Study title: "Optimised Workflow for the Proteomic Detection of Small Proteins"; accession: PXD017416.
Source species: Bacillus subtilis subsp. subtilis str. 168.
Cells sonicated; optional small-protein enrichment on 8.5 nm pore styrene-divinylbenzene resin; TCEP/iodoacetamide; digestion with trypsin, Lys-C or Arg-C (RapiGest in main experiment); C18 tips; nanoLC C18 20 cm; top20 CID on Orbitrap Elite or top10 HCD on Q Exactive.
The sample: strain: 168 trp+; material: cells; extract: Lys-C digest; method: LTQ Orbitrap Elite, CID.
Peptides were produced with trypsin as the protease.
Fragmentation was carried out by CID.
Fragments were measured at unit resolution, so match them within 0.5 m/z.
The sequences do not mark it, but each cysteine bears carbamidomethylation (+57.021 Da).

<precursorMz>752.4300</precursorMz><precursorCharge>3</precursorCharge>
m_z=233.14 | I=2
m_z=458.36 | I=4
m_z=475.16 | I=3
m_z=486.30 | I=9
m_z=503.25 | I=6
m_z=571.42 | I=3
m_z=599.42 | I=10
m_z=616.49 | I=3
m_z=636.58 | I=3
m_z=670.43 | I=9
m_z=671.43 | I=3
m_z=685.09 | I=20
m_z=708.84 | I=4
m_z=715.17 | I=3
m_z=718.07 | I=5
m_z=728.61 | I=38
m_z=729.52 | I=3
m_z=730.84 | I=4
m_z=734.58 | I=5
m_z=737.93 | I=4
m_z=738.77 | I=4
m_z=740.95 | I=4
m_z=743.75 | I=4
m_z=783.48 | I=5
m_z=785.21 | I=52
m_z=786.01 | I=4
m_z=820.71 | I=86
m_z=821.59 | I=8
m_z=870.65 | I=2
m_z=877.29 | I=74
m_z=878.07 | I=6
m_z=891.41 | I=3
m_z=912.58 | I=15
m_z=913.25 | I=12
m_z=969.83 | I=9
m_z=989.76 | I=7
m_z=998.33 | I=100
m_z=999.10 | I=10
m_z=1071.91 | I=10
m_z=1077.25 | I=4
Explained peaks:
636.58  y11 2+
685.09  y12 2+
728.61  y13 2+
785.21  y14 2+
820.71  y15 2+
877.29  y16 2+
912.58  y17 2+
969.83  y18 2+
998.33  y19 2+
1071.91  y20 2+
503.25  b5
616.49  b6
571.42  y5-H2O
670.43  b7-NH3
783.48  b8-NH3
233.14  a2
486.30  b5-NH3 or y13 3+
671.43  b7-NH3 13C
Call: LFGNALALSPGLRENIELVTK
Confidence in the match: 0.99
Modified residues: none | Chemical formula: C102H171N27O30 | Mass error: -0.2 ppm | Explained intensity: 80% | Cleavages seen: 10 of 20 | Taxon: Bacillus subtilis | Measured neutral mass: 2254.268 Da